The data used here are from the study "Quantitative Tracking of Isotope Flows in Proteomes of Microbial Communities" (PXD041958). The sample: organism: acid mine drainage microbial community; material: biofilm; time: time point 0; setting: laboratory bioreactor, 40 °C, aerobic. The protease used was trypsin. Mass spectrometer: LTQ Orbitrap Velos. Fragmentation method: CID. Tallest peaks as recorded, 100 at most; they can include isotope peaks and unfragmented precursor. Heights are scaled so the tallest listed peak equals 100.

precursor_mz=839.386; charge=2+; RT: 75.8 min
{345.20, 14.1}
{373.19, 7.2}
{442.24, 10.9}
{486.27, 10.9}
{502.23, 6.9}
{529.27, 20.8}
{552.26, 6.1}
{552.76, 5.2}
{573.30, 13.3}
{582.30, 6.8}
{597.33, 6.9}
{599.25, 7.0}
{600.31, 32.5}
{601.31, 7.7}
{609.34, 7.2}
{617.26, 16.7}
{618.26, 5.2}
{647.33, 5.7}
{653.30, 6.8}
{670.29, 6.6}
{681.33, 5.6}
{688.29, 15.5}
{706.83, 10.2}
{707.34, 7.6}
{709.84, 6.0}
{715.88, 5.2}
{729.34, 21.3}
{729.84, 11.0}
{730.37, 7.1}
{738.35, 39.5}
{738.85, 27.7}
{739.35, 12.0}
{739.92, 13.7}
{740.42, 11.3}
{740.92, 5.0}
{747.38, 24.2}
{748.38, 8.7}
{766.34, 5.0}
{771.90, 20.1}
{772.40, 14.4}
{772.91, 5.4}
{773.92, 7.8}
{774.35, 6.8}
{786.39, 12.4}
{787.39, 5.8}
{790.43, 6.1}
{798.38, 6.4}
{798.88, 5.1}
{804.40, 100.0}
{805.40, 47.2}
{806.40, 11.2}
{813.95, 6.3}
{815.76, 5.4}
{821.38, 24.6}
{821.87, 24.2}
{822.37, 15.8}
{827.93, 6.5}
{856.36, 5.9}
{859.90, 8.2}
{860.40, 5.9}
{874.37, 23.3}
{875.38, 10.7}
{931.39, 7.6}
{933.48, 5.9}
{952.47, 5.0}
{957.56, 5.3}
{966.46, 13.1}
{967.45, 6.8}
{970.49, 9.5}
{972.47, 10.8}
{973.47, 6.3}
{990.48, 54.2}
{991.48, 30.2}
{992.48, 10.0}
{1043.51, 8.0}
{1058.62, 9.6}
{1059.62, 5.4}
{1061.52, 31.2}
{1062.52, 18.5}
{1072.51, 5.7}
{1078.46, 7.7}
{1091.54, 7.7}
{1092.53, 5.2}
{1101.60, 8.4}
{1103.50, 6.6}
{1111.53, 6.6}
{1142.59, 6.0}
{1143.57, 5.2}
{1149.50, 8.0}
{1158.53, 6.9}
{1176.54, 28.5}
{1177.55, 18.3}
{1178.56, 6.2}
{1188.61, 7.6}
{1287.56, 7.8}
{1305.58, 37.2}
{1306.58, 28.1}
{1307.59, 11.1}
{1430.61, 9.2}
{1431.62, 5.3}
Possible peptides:
#1 MAGIEDAWGFASGHTK (99%)
Calculated monoisotopic mass: 1676.7617 Da
Share of listed intensity explained: 67%
Cleavages seen: 13 of 15
Fragment matches: 442.24 y4, 529.27 y5, 600.31 y6, 747.38 y7, 804.40 y8, 990.48 y9, 1061.52 y10, 1176.54 y11, 1305.58 y12, 653.30 y12++, 709.84 y13++, 738.35 y14++, 373.19 b4, 502.23 b5, 617.26 b6, 688.29 b7, 874.37 b8, 931.39 b9, 1078.46 b10, 1149.50 b11, 1430.61 b14, 766.34 b15++, 582.30 y6-H2O, 786.39 y8-H2O, 972.47 y9-H2O, 1043.51 y10-H2O, 1158.53 y11-H2O, 729.34 y14-H2O++, 599.25 b6-H2O, 670.29 b7-H2O, 856.36 b8-H2O, 345.20 a4, 601.31 y6 13C, 618.26 b6 13C, 729.84 y14-H2O++ 13C, 738.85 y14++ 13C, 739.35 y14++ 13C2, 748.38 y7 13C, 787.39 y8-H2O 13C, 805.40 y8 13C, 806.40 y8 13C2, 875.38 b8 13C, 973.47 y9-H2O 13C, 991.48 y9 13C, 992.48 y9 13C2, 1062.52 y10 13C, 1177.55 y11 13C, 1306.58 y12 13C, 1307.59 y12 13C2, 1431.62 b14 13C